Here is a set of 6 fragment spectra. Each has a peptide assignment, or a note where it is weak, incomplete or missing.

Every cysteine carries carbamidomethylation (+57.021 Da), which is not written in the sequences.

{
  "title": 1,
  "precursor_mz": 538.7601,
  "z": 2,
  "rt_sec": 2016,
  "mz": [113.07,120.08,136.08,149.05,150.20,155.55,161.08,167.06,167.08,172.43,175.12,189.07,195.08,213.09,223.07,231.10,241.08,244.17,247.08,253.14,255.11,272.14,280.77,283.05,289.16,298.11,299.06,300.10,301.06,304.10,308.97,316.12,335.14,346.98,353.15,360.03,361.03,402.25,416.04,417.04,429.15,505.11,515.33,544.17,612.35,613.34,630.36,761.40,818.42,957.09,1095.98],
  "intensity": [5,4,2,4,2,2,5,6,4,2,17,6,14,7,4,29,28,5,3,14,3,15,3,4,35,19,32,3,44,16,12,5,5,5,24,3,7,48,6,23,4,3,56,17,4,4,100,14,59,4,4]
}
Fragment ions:
m/z 161.08: int GM-CO
m/z 175.12: y1
m/z 189.07: int GM
m/z 231.10: a2
m/z 241.08: b2-H2O
m/z 247.08: int MD
m/z 272.14: y2-NH3
m/z 289.16: y2
m/z 298.11: b3-H2O
m/z 304.10: int GMD
m/z 316.12: b3
m/z 402.25: y3
m/z 429.15: b4-H2O
m/z 515.33: y4
m/z 544.17: b5-H2O
m/z 612.35: y5-H2O
m/z 613.34: y5-NH3
m/z 630.36: y5
m/z 761.40: y6
m/z 818.42: y7
Possible sequences:
* EEGMDLINR - 99%
PTMs: none
Mass error: +8.2 ppm

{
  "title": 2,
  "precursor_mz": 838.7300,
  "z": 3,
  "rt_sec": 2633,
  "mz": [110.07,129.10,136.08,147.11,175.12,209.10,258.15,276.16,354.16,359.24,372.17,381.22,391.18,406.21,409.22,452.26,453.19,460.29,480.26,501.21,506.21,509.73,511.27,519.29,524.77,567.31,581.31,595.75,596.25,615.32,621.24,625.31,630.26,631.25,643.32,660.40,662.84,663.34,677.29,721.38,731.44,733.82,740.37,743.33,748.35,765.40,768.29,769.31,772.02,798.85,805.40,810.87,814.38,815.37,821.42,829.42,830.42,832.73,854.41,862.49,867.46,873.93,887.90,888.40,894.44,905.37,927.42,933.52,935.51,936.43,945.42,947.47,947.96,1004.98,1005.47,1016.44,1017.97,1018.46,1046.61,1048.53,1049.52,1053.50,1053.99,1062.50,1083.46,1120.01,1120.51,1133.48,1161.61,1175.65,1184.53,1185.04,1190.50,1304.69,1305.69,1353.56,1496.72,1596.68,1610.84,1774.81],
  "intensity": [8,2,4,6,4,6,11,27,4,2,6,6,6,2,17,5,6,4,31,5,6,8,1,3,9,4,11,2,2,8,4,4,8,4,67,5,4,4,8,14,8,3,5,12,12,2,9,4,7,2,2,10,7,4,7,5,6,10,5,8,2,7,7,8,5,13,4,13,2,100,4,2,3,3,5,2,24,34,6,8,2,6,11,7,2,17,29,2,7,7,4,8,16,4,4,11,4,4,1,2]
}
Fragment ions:
m/z 110.07: immonium H
m/z 129.10: y1-H2O
m/z 136.08: immonium Y
m/z 147.11: y1
m/z 209.10: int AH
m/z 258.15: y2-H2O
m/z 276.16: y2
m/z 372.17: int HAY
m/z 381.22: a4
m/z 391.18: y3
m/z 406.21: int PPGPG
m/z 409.22: b4
m/z 452.26: a5
m/z 453.19: y7++
m/z 480.26: b5
m/z 501.21: y8-NH3++
m/z 506.21: y4
m/z 509.73: y8++
m/z 519.29: int PPGPGL
m/z 524.77: b11++
m/z 581.31: b12++
m/z 595.75: y10++
m/z 596.25: y10++ isotope
m/z 615.32: a6
m/z 621.24: y5
m/z 625.31: b6-H2O
m/z 643.32: b6
m/z 662.84: b13++
m/z 663.34: b13++ isotope
m/z 677.29: y11++
m/z 733.82: y12++
m/z 740.37: b7
m/z 748.35: y20+++
m/z 772.02: y21+++
m/z 805.40: b16++
m/z 810.87: y14++
m/z 832.73: precursor-H2O+++
m/z 873.93: b17++
m/z 887.90: y16++
m/z 888.40: y16++ isotope
m/z 894.44: b9
m/z 905.37: y7
m/z 927.42: y17-H2O++
m/z 936.43: y17++
m/z 947.47: b18++
m/z 947.96: b18++ isotope
m/z 1004.98: b19++
m/z 1017.97: y18++
m/z 1018.46: y8
m/z 1048.53: b11
m/z 1053.50: b20-H2O++
m/z 1062.50: b20++
m/z 1120.01: b21++
m/z 1120.51: b21++ isotope
m/z 1133.48: y9
m/z 1161.61: b12
m/z 1184.53: b22++
m/z 1185.04: b22++ isotope
m/z 1190.50: y10
m/z 1353.56: y11
m/z 1496.72: b15
m/z 1774.81: y16
Possible sequences:
* SLAHAYPPGPGLYGDIHFDDDEK - 99%
PTMs: none
Mass error: +7.3 ppm

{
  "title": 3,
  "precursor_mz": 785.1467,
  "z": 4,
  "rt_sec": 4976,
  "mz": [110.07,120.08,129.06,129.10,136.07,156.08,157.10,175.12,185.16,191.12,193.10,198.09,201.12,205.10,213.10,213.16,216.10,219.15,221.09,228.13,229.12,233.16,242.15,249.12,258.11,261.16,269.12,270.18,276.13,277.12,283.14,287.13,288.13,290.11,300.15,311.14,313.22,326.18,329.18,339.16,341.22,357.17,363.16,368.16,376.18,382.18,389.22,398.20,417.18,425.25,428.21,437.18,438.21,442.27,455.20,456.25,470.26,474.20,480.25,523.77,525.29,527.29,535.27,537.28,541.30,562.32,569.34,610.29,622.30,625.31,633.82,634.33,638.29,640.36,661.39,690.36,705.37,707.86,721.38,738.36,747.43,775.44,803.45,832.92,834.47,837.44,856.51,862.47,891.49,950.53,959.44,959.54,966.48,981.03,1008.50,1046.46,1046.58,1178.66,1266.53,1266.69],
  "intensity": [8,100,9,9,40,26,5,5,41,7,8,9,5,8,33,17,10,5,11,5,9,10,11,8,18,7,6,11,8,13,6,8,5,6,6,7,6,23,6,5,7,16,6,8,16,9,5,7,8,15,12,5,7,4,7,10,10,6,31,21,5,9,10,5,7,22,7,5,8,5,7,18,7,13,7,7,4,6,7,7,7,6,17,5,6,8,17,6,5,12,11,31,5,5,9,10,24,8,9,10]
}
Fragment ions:
m/z 110.07: immonium H
m/z 120.08: immonium F
m/z 136.07: immonium Y
m/z 156.08: y1
m/z 185.16: a2
m/z 213.10: y2
m/z 213.16: b2
m/z 228.13: int VGA
m/z 258.11: int GAE
m/z 269.12: int QSA-H2O
m/z 270.18: b3
m/z 276.13: int AFG
m/z 287.13: int QSA
m/z 300.15: int AEV
m/z 313.22: a4
m/z 326.18: y3
m/z 329.18: int LQS
m/z 341.22: b4
m/z 357.17: int VGAE
m/z 363.16: int SAFG
m/z 368.16: int FGY
m/z 376.18: int FVE
m/z 382.18: int AYF
m/z 389.22: int FLQ
m/z 398.20: int PSNV
m/z 425.25: y4
m/z 438.21: int SNVH
m/z 442.27: a5
m/z 470.26: b5
m/z 480.25: y9++
m/z 523.77: y10++
m/z 562.32: y5
m/z 634.33: int PSNVHV
m/z 640.36: b7
Possible sequences:
* IVGAEVAYFVEFLQSAFGYSPSNVHVIGH - 99%
PTMs: none
Mass error: -2.6 ppm

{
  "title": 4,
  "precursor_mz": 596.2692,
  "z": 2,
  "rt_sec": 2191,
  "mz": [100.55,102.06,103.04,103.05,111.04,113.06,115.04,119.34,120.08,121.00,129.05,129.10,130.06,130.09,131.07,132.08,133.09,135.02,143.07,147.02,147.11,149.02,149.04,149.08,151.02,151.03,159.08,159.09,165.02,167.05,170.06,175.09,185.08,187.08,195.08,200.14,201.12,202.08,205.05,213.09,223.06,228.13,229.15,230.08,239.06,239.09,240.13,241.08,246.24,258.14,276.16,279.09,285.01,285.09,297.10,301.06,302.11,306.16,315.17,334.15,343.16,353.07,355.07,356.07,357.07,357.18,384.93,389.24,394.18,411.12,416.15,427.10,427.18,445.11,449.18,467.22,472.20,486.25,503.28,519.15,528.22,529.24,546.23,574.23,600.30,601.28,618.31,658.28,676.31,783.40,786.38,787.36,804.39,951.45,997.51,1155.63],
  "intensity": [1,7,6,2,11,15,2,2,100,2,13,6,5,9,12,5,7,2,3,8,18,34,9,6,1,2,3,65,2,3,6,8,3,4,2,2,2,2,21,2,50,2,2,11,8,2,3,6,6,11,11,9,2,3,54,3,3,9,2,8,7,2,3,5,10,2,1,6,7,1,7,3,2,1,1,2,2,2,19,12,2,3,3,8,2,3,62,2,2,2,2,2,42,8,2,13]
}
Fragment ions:
m/z 102.06: immonium E
m/z 120.08: immonium F
m/z 129.10: y1-H2O
m/z 130.09: y1-NH3
m/z 147.11: y1
m/z 159.09: immonium W
m/z 200.14: int NL-CO
m/z 202.08: int DN-CO
m/z 213.09: a2
m/z 228.13: int NL
m/z 230.08: int DN
m/z 241.08: b2
m/z 258.14: y2-H2O
m/z 276.16: y2
m/z 302.11: int WD
m/z 306.16: int FW-CO
m/z 334.15: int FW
m/z 343.16: int DNL
m/z 357.18: int NLE
m/z 389.24: y3
m/z 394.18: y6-NH3++
m/z 416.15: int WDN
m/z 449.18: int FWD
m/z 472.20: int DNLE
m/z 486.25: y4-NH3
m/z 503.28: y4
m/z 529.24: int WDNL
m/z 546.23: a4
m/z 574.23: b4
m/z 600.30: y5-H2O
m/z 601.28: y5-NH3
m/z 618.31: y5
m/z 786.38: y6-H2O
m/z 787.36: y6-NH3
m/z 804.39: y6
m/z 951.45: y7
Possible sequences:
* (-17.03)-QEFWDNLEK - 99%
PTMs: cyclisation to pyroglutamate on the N-terminus
Mass error: -0.5 ppm

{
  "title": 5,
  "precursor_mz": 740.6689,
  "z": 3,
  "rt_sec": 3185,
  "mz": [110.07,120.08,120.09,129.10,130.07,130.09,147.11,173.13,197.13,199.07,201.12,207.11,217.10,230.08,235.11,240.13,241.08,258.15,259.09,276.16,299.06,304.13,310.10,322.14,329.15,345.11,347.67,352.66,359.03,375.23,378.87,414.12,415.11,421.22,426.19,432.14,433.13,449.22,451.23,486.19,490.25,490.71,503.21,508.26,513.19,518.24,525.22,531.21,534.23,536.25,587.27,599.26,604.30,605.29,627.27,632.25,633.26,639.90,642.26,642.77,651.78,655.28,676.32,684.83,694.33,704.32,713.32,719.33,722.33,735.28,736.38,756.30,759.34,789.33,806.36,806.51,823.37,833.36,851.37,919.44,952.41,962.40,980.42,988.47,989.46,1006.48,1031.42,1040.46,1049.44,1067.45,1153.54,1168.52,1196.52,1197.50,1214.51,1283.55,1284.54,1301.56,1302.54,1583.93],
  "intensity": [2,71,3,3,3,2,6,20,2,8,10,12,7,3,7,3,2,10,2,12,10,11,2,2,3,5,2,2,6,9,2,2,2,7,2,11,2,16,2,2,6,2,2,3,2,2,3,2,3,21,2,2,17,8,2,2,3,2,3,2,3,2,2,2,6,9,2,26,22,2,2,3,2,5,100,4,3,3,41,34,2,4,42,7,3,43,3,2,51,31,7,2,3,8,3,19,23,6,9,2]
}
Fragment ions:
m/z 110.07: immonium H
m/z 120.08: immonium F
m/z 129.10: y1-H2O
m/z 130.07: y2-NH3++
m/z 130.09: y1-NH3
m/z 147.11: y1
m/z 173.13: int IS-CO
m/z 197.13: a2
m/z 201.12: int IS
m/z 207.11: b2-H2O
m/z 217.10: int SF-H2O
m/z 230.08: int DN
m/z 235.11: int SF
m/z 241.08: int EE-H2O
m/z 258.15: y2-H2O
m/z 259.09: int EE
m/z 276.16: y2
m/z 304.13: int SFS-H2O
m/z 322.14: int SFS
m/z 329.15: int NDV
m/z 345.11: int DND
m/z 352.66: b6-H2O++
m/z 375.23: y3
m/z 421.22: a4
m/z 426.19: b7++
m/z 432.14: int SDND
m/z 449.22: b4
m/z 451.23: y8-H2O++
m/z 490.25: y4
m/z 490.71: b8++
m/z 518.24: b5-H2O
m/z 525.22: b9-H2O++
m/z 534.23: b9++
m/z 536.25: b5
m/z 587.27: y5-NH3
m/z 604.30: y5
m/z 642.77: b11-NH3++
m/z 694.33: a6
m/z 704.32: b6-H2O
m/z 719.33: y6
m/z 722.33: b6
m/z 789.33: y7-NH3
m/z 806.36: y7
m/z 833.36: b7-H2O
m/z 851.37: b7
m/z 919.44: y8
m/z 962.40: b8-H2O
m/z 980.42: b8
m/z 988.47: y9-H2O
m/z 989.46: y9-NH3
m/z 1006.48: y9
m/z 1049.44: b9-H2O
m/z 1067.45: b9
m/z 1153.54: y10
m/z 1196.52: b10-H2O
m/z 1197.50: b10-NH3
m/z 1214.51: b10
m/z 1283.55: b11-H2O
m/z 1284.54: b11-NH3
m/z 1301.56: b11
Possible sequences:
* (-17.03)-QISHSWEESFSLSDNDVEK - 99%
PTMs: cyclisation to pyroglutamate on the N-terminus
Mass error: +8.7 ppm

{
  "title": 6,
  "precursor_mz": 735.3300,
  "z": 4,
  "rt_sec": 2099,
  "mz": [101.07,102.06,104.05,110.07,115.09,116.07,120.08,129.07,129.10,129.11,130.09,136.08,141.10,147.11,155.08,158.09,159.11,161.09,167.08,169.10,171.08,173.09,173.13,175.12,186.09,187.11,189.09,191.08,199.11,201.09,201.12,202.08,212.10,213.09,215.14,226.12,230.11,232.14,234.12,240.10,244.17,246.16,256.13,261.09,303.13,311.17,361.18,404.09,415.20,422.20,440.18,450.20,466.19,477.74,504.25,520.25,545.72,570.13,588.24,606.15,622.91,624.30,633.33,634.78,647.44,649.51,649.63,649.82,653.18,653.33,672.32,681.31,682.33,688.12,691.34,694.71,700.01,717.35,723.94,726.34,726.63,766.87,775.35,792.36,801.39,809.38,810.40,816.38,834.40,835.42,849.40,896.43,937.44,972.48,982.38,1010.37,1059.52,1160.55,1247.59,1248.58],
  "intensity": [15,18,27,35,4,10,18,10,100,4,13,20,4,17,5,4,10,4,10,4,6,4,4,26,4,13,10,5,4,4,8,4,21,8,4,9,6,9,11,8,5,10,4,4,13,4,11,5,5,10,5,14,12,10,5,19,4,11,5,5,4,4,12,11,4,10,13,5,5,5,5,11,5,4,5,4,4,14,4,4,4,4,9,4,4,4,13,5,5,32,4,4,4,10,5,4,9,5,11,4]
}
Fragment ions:
m/z 102.06: a1
m/z 104.05: immonium M
m/z 110.07: immonium H
m/z 129.11: immonium R
m/z 158.09: y1-NH3
m/z 175.12: y1
m/z 189.09: a2
m/z 202.08: int SGG
m/z 415.20: y5-H2O
m/z 477.74: y10-H2O++
m/z 520.25: y6
m/z 624.30: y13++
m/z 633.33: y7
m/z 681.31: y27++++
m/z 717.35: y15++
m/z 801.39: y17-H2O++
m/z 810.40: y17++
m/z 835.42: y9
m/z 972.48: y10
m/z 1059.52: y11
m/z 1160.55: y12
m/z 1247.59: y13
Possible sequences:
* ESRMSGECAPN(+0.98)VSVSVSTSHTTISGGGSR - 65%
* ESRMSGECAPNVSVSVSTSHTTISGGGSR via the M+1 peak - 20%

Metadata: The sample comes from Homo sapiens. Method used for fragmentation: HCD.